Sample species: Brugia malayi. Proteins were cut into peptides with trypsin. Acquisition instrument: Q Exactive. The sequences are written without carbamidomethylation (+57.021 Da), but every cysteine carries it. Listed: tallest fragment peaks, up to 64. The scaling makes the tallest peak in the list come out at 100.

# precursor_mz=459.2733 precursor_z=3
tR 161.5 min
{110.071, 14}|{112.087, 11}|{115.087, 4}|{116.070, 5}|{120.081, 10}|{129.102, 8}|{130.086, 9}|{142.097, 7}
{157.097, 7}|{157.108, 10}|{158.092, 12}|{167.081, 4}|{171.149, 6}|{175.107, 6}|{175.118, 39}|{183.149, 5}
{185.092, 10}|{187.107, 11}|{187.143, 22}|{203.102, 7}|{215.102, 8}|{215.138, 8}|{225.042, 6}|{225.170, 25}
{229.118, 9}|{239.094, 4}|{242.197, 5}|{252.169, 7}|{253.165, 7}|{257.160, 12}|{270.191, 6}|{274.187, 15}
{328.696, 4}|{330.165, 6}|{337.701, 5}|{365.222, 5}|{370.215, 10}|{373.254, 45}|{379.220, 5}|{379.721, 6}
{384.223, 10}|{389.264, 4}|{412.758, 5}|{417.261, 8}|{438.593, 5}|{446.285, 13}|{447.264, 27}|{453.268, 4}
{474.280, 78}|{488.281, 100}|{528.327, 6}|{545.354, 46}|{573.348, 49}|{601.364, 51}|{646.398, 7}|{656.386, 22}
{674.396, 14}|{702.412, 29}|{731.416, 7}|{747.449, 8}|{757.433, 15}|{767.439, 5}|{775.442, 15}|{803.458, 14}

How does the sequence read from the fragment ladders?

The precursor ion at m/z 459.2733 carries charge 3+, so its neutral mass is 1374.798 Da.

y series read C-terminus first; origin at water plus a proton (19.018):
y1 175.118: +156.100 = R
y2 274.187: +99.069 = V
y3 373.254: +99.067 = V
y4 488.281: +115.027 = D
y5 601.364: +113.083 = L/I
y6 702.412: +101.048 = T
y7 803.458: +101.046 = T
Final y -> MH+: 572.35 = a gap, left open

b series read N-terminus first; origin at a proton (1.007):
b2 270.191: +269.184 = a gap that may be L/I + R (this step gives no order)
b3 417.261: +147.070 = F
b4 474.280: +57.019 = G
b5 573.348: +99.068 = V
b6 674.396: +101.048 = T
b7 775.442: +101.046 = T

Together the steps give {269.184}FGVTTLDVVR, with each open stretch written as its mass. L is written for L/I.

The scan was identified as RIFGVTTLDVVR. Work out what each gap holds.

RI accounts for the 269.184 gap (calc. 269.185).
Whole peptide: calculated 1374.798 Da, measured 1374.798.

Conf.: high, 99%
Matched peaks: imm(R-NH3) 112.09, imm(F) 120.08, internal GV-CO 129.10, internal GV 157.10, y1-H2O+ 157.11, y1-NH3+ 158.09, internal TT-CO 175.11, y1+ 175.12, internal TT-H2O 185.09, internal DV-CO 187.11, internal TL-CO 187.14, internal TT 203.10, internal DV 215.10, internal TL 215.14, internal LD 229.12, a2+ 242.20, b2-NH3+ 253.17, y2-NH3+ 257.16, b2+ 270.19, y2+ 274.19, b6-H2O++ 328.70, internal TLD 330.17, b6++ 337.70, y3+ 373.25, b7-H2O++ 379.22, a3+ 389.26, b3+ 417.26, a4+ 446.29, precursor-H2O+++ 453.27, b4+ 474.28, y4+ 488.28, a5+ 545.35, b5+ 573.35, y5+ 601.36, a6+ 646.40, b6-H2O+ 656.39, b6+ 674.40, y6+ 702.41, a7+ 747.45, b7-H2O+ 757.43, b7+ 775.44, y7+ 803.46